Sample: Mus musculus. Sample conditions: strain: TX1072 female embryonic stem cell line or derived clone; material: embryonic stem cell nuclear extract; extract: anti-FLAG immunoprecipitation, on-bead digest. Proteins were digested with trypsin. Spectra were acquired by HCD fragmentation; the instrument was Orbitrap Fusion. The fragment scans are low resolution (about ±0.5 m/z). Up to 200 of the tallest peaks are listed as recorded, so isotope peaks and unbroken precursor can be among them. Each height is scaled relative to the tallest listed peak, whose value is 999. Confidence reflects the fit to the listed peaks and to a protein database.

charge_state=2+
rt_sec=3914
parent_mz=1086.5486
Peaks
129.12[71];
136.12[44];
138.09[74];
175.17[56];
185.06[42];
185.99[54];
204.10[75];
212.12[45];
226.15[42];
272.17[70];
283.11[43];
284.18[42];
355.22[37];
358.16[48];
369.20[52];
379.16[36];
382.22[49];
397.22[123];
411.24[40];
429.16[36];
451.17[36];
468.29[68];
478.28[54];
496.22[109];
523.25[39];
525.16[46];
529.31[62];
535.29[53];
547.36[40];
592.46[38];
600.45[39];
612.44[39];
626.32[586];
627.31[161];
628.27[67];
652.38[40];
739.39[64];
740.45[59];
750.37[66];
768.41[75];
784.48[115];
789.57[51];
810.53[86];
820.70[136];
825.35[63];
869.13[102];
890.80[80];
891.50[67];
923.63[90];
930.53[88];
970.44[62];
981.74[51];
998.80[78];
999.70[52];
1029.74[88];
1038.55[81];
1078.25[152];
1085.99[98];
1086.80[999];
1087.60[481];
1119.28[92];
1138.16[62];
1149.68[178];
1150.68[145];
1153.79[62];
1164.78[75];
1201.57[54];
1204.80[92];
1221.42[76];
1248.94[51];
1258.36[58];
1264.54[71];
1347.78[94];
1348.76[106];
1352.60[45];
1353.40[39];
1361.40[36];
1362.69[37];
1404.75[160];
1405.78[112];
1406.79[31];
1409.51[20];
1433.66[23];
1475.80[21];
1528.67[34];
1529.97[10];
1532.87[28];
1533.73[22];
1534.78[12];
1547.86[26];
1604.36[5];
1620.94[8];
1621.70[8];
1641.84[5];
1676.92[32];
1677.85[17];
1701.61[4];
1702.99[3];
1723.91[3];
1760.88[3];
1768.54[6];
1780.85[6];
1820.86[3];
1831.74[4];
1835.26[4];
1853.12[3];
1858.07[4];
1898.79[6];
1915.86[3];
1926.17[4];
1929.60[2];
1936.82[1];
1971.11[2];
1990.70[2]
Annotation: [(626.32, "y6"), (1149.68, "y11"), (627.31, "y6 M+1"), (1404.75, "y14"), (1150.68, "y11 M+1"), (397.22, "b6"), (1405.78, "y14 M+1"), (496.22, "b7"), (1347.78, "y13"), (923.63, "y9"), (1029.74, "y23(2+)"), (810.53, "y8"), (768.41, "b11"), (272.17, "y2"), (468.29, "a7"), (750.37, "b11-18"), (739.39, "y7"), (825.35, "b12"), (529.31, "y5"), (175.17, "y1"), (478.28, "b7-18"), (535.29, "b8-18"), (369.20, "a6"), (212.12, "b3"), (612.44, "a9"), (1362.69, "b17"), (379.16, "b6-18"), (1676.92, "y18"), (1532.87, "y16"), (1433.66, "b18"), (1533.73, "y16 M+1"), (1475.80, "y15"), (1677.85, "y18 M+1")]
Putative IDs:
  GGPGGAVGSGAGPTPELALPPCGPR, 99%
Modifications: none
Calculated monoisotopic mass: 2171.0793 Da
Precursor mass error: +1.5 ppm
Intensity explained: 37%
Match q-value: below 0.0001
Protein: Coiled-coil domain-containing protein 85B (Ccdc85b, Q6PDY0)
Observed mass: 2171.083 Da